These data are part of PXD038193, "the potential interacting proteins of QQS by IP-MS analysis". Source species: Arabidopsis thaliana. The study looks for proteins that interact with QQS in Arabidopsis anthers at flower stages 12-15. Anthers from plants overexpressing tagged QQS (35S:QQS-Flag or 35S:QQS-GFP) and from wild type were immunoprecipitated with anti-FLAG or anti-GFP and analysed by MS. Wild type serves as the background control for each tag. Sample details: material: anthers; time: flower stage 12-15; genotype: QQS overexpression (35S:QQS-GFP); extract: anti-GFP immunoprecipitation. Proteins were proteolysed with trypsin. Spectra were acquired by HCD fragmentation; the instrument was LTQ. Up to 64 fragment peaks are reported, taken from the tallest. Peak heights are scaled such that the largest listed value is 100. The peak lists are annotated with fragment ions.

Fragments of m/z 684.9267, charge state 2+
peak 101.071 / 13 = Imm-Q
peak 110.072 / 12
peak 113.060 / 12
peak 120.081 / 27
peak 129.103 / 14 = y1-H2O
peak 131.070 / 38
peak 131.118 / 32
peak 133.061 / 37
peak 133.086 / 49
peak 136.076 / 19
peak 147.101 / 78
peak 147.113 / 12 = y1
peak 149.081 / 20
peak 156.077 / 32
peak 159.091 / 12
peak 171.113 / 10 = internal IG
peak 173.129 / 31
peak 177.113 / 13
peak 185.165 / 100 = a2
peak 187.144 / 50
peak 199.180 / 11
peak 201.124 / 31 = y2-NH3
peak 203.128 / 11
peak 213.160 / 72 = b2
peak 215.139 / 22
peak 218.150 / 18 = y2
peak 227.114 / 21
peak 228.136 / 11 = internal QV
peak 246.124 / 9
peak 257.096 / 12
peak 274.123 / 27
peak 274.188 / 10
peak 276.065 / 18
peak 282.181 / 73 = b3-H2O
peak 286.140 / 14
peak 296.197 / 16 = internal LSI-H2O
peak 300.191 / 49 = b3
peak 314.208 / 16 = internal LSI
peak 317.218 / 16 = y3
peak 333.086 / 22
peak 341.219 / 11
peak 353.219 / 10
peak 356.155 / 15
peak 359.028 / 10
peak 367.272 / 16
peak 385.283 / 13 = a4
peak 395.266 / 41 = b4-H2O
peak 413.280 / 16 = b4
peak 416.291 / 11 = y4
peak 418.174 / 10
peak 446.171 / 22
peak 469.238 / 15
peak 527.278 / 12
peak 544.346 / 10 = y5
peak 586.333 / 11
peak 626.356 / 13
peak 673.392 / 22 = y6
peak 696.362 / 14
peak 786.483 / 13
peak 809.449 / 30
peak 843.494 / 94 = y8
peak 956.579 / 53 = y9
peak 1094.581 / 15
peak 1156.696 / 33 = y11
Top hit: VLSIIGIEQVVAK
How sure: 99%
Next best: n/a
Modifications: none
Chemical formula: C63H113N15O18
Monoisotopic mass: 1367.8388 Da
Explained intensity: 46%
Bonds covered: 10 of 12
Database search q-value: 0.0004
Observed mass: 1367.839 Da